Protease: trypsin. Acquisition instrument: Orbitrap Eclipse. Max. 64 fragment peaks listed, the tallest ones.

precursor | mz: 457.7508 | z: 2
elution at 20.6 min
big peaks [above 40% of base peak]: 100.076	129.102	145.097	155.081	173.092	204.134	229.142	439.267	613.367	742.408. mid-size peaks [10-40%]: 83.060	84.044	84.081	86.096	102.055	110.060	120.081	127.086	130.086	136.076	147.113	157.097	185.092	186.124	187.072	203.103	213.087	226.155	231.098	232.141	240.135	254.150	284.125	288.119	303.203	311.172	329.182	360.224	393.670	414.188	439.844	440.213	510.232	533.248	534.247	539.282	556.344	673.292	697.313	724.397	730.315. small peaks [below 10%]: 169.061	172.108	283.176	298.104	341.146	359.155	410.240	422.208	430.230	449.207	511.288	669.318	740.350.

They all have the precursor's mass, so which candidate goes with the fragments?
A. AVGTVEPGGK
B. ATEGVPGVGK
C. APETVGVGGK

B

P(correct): 99%
Peak annotations: 613.367 = y7, 145.097 = a2, 155.081 = b2-H2O, 742.408 = y8, 204.134 = y2, 173.092 = b2, 129.102 = y1-H2O, 229.142 = y5^2+, 254.150 = int(GVP), 84.081 = Imm-K-NH3, 102.055 = Imm-E, 203.103 = int(TE-CO), 360.224 = y4, 311.172 = int(GVPG), 84.044 = Imm-E-H2O, 724.397 = y8-H2O, 231.098 = int(TE), 303.203 = y3, 147.113 = y1, 556.344 = y6, 130.086 = y1-NH3, 440.213 = b5-H2O, 284.125 = b3-H2O, 157.097 = int(GV), 288.119 = int(TEG), 186.124 = y2-H2O, 213.087 = int(TE-H2O), 187.072 = int(EG), 359.155 = b4, 341.146 = b4-H2O, 169.061 = int(EG-H2O)